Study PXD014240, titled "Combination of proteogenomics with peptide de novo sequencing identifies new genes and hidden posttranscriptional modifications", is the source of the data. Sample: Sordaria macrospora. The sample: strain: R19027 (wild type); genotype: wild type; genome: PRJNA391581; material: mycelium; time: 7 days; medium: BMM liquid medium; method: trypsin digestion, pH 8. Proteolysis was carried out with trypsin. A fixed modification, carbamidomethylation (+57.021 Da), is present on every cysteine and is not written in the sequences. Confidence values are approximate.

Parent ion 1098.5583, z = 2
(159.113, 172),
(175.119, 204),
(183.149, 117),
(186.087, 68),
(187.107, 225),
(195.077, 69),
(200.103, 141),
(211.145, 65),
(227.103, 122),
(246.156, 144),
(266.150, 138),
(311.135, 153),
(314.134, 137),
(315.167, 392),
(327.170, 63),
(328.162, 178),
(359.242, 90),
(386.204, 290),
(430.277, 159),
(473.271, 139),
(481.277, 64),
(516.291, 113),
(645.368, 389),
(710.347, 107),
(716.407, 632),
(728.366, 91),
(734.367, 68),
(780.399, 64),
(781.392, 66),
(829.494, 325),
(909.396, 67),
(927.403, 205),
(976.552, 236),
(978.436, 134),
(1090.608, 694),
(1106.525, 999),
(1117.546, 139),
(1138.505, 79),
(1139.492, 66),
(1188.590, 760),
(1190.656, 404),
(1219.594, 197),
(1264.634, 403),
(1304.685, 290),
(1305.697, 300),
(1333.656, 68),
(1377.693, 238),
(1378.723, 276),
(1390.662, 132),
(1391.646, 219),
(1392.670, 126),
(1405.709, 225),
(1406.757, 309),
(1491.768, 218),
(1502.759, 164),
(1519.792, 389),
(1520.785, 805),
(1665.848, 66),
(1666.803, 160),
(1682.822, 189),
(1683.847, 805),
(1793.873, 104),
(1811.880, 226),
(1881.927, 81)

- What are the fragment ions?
  159.113 → a2
175.119 → y1
187.107 → b2
200.103 → internal QA
246.156 → y2
315.167 → b3
328.162 → internal QAQ
359.242 → y3
386.204 → b4
430.277 → y4
645.368 → y6
716.407 → y7
829.494 → y8
976.552 → y9
1090.608 → y10
1106.525 → b10
1304.685 → y12
1305.697 → y12 M+1
1502.759 → y14-17
1519.792 → y14
1665.848 → y15-17
1682.822 → y15
1793.873 → y16-17
1881.927 → y17

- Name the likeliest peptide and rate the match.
  SVQAQYNTDVNFIASQALAR
Estimated confidence: 99%

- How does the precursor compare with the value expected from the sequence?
  Calculated m/z: 1098.5558; error: +2.3 ppm.